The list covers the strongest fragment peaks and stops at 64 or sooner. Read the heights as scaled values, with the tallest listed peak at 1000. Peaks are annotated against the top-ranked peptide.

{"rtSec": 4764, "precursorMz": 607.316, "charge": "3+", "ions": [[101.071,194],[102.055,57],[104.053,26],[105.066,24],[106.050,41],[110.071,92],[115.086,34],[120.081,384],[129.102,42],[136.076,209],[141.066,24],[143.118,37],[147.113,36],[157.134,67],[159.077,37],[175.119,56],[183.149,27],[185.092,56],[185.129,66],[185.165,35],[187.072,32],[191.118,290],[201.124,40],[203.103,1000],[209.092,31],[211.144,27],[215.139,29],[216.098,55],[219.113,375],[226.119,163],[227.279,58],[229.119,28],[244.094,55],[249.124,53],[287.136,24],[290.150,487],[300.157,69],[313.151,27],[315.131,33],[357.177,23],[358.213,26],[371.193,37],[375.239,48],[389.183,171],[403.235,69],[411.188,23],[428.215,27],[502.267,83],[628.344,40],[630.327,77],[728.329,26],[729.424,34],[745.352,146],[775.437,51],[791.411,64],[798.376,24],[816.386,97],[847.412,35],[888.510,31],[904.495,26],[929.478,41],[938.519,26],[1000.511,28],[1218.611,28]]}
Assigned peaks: [(106.050, "y1"), (203.103, "y2"), (219.113, "b2"), (290.150, "b3"), (403.235, "b4"), (628.344, "b6"), (791.411, "b7"), (904.495, "b8"), (1218.611, "b11"), (185.092, "y2-H2O"), (313.151, "y3-H2O"), (191.118, "a2"), (375.239, "a4"), (141.066, "internal-AS-H2O"), (157.134, "internal-AL-CO"), (159.077, "internal-AS"), (183.149, "internal-LP-CO"), (185.129, "internal-AL"), (187.072, "internal-DA"), (211.144, "internal-LP"), (216.098, "internal-SQ"), (226.119, "internal-PQ"), (244.094, "internal-QD"), (287.136, "internal-ASQ"), (300.157, "internal-DAL"), (315.131, "internal-QDA"), (357.177, "internal-LQD"), (371.193, "internal-DALA"), (389.183, "internal-PQY"), (428.215, "internal-LQDA"), (502.267, "internal-LPQY"), (630.327, "internal-PQYLQ"), (745.352, "internal-PQYLQD"), (101.071, "Imm-Q"), (120.081, "Imm-F"), (136.076, "Imm-Y")]
Candidates: {"AFALPQYLQDALASQPS": "high, 99%"}
Mods: none
Molecular formula: C83H126N20O26
Monoisotopic mass: 1818.9152 Da
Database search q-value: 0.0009
Precursor neutral mass: 1818.926 Da
Order taken from the database: A1-F2, P5-Q6, Q9-A11, L12-Q15

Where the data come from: Digestion was done with trypsin. Which fragmentation method? HCD.